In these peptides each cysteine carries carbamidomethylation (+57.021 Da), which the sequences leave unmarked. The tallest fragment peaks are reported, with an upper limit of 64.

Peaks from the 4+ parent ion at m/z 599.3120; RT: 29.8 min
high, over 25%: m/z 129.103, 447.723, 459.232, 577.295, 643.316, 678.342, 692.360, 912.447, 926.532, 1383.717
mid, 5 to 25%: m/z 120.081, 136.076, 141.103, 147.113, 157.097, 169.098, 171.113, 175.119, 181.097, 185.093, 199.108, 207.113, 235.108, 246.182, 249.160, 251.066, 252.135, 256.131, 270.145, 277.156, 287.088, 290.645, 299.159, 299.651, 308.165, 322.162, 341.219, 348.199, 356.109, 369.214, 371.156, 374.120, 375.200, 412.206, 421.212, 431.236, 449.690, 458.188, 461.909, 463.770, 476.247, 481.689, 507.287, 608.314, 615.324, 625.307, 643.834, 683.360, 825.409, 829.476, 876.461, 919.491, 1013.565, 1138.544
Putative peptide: RSSQPSPTAVPASDSPPTKQEVK
Reliability: almost certain, 99%
Molecular formula: C101H168N30O37
Bonds covered: 12 of 22
Protein match: MAP7 domain-containing protein 1 (MAP7D1, Q3KQU3)
Protein positions: 111-133
Organism: Homo sapiens
Neutral mass: 2393.219 Da
Order taken from the database: R1-Q4, P5-S6, P7-T8, S13-D14, P17-E21
Peak labels: {"y1-H2O": 129.103, "internal-PA-CO": 141.103, "y1": 147.113, "internal-PS-CO": 157.097, "internal-PA": 169.098, "internal-AV": 171.113, "internal-PT-H2O": 181.097, "internal-PS": 185.093, "internal-PT": 199.108, "y2": 246.182, "internal-PTA-H2O": 252.135, "internal-PAS": 256.131, "internal-PTA": 270.145, "b6²⁺": 322.162, "internal-PTAV": 369.214, "internal-PASD": 371.156, "b8-H2O²⁺": 412.206, "b8²⁺": 421.212, "a4": 431.236, "b9-H2O²⁺": 447.723, "internal-PASDS": 458.188, "b4": 459.232, "y13³⁺": 461.909, "y8²⁺": 463.770, "y9²⁺": 507.287, "y11²⁺": 608.314, "a6": 615.324, "b6-H2O": 625.307, "b6": 643.316, "y12²⁺": 643.834, "y13-H2O²⁺": 683.360, "y13²⁺": 692.360, "y7": 829.476, "y17²⁺": 876.461, "b9": 912.447, "y8": 926.532, "y9": 1013.565, "y13": 1383.717}

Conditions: Sample source (organism): Homo sapiens. Sample details: material: bladder tissue; method: LC-MS/MS, Q Exactive HF. Proteins were subjected to digestion with trypsin. Fragmentation by HCD.